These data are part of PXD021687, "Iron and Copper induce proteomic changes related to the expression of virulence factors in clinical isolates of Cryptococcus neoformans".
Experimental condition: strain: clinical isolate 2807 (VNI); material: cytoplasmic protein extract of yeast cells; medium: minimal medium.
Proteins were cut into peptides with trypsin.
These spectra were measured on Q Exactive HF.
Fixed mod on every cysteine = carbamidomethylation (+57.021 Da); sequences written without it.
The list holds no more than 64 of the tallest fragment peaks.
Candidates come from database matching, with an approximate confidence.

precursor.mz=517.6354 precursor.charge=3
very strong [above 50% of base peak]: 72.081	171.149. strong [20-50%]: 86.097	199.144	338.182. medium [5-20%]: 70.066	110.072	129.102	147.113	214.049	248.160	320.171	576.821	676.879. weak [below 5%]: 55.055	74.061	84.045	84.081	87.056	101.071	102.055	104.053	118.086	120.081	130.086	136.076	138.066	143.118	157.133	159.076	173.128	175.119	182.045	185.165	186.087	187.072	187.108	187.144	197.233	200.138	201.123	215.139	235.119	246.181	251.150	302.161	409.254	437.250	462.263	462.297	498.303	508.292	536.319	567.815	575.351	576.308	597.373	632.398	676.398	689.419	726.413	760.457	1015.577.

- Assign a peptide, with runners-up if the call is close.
  * VVSIHPSAAGGITITK, 99%

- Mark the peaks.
  70.07 [imm(P)] | 72.08 [imm(V)] | 74.06 [y1²⁺] | 84.08 [imm(K-NH3)] | 86.10 [imm(L/I)] | 110.07 [imm(H)] | 129.10 [y1-H2O] | 130.09 [y1-NH3] | 147.11 [y1] | 159.08 [internal SA] | 171.15 [a2] | 173.13 [internal SI-CO] | 186.09 [internal AGG] | 187.11 [internal VS] | 187.14 [internal IT-CO] | 199.14 [b2] | 201.12 [internal SI] | 215.14 [internal IT] | 235.12 [internal HP] | 248.16 [y2] | 251.15 [internal IH] | 320.17 [internal SIH-H2O] | 338.18 [internal SIH] | 437.25 [internal VSIH] | 462.30 [y4] | 508.29 [y11²⁺] | 536.32 [b5] | 567.82 [y12-H2O²⁺] | 576.82 [y12²⁺] | 632.40 [y6] | 676.88 [y14²⁺] | 689.42 [y7] | 726.41 [y15²⁺] | 760.46 [y8] | 1015.58 [y11]

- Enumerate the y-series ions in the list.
  y1, y2, y4, y6, y7, y8, y11, y12, y14 and y15.

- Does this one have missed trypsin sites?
  None.